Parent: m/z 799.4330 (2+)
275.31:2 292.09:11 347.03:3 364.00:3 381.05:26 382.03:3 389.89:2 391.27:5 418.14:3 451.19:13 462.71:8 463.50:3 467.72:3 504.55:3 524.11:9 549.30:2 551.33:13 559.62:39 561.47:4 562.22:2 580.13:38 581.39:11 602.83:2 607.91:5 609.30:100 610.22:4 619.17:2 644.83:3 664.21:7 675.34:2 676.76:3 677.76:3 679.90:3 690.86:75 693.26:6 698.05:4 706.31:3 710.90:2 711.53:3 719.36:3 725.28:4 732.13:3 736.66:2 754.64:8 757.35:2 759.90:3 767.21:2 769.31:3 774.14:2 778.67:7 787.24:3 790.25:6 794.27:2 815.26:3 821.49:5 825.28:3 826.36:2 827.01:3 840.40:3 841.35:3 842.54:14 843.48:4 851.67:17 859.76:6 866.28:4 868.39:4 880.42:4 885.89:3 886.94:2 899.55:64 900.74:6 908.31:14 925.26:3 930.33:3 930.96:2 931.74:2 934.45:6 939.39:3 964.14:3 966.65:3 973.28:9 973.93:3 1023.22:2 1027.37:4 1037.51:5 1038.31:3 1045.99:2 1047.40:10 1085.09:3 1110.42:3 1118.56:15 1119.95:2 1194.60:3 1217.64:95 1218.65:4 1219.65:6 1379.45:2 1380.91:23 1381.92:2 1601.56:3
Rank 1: (itraq8)-VNGMDILAVYQA
Confidence: 0.99
Modified residues: an iTRAQ 8-plex tag on the N-terminus | Elemental formula: C64[13C]7H116N17[15N]O21S | Monoisotopic mass: 1596.8488 Da | Error: +1.6 ppm | Protein match: Pyruvate dehydrogenase E1 component subunit alpha, mitochondrial (PDA1, P16387) | Position in protein: 274-285 | Termini: one end was not made by the enzyme | Residues whose order the peaks leave open: N2-M4, Q11-A12
Annotation:
381.05,y3+
551.33,y5+
664.21,y6+
1194.60,y11+
706.31,b4+
821.49,b5+
934.45,b6+
1047.40,b7+
1118.56,b8+
1217.64,b9+
1380.91,b10+
364.00,y3-NH3+
382.03,y3+ M+1
1218.65,b9+ M+1
1381.92,b10+ M+1

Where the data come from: Species of origin: Saccharomyces cerevisiae. Yeast digests labelled with TMTpro following the SL-TMT protocol; analysed on Orbitrap Fusion/Fusion Lumos by real-time search SPS-MS3 or high-resolution MS2. Digestion enzyme: trypsin. Fragmentation technique: CID. Expect fragment mass errors of up to 0.5 m/z.